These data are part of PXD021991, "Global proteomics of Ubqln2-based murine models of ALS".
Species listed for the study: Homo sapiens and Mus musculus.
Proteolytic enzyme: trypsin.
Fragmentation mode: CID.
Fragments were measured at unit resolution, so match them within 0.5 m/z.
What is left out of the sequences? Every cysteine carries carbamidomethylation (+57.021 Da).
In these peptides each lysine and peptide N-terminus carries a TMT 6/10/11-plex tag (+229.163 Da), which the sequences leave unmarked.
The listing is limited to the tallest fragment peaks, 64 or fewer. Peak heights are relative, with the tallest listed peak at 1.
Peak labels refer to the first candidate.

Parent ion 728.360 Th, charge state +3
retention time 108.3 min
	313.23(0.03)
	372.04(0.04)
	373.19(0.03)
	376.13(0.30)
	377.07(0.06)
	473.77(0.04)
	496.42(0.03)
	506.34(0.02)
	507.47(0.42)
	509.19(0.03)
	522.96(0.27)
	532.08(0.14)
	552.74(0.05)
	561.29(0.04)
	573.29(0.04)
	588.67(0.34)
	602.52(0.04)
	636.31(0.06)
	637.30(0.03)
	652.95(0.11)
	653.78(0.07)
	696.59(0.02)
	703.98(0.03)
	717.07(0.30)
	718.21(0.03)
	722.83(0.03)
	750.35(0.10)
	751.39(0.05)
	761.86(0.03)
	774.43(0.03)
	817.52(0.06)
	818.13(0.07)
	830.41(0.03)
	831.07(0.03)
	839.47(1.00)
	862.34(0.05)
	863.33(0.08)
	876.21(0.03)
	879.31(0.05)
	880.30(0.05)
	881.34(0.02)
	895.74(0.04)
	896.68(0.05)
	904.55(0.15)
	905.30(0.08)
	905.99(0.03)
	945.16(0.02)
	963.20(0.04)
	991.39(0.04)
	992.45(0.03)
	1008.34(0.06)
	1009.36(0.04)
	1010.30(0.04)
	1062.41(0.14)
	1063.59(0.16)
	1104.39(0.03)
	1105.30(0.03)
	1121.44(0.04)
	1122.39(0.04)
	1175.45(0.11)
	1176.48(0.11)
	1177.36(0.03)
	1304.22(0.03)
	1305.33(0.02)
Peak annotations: 376.13 (y1); 507.47 (y2); 636.31 (y3); 750.35 (y4); 879.31 (y5); 1008.34 (y6); 1121.44 (y7); 561.29 (y7^2); 573.29 (b3); 876.21 (b6); 1062.41 (b8); 532.08 (b8^2); 1175.45 (b9); 588.67 (b9^2); 652.95 (b10^2); 717.07 (b11^2); 774.43 (b12^2); 904.55 (b14^2); 991.39 (y6-NH3); 522.96 (b8-H2O^2); 377.07 (y1 M+1); 637.30 (y3 M+1); 751.39 (y4 M+1); 1009.36 (y6 M+1); 1176.48 (b9 M+1)
Sequences that fit:
- DVEMGN(+0.98)SVIEENEMK: 0.95
PTMs: deamidation on N6
Molecular formula: C85[13C]8H153N19[15N]2O34S2
Intensity explained: 54%
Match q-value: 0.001
Precursor neutral mass: 2182.058 Da
Stretches of unproven order: D1-E3, M4-N6, S7-V8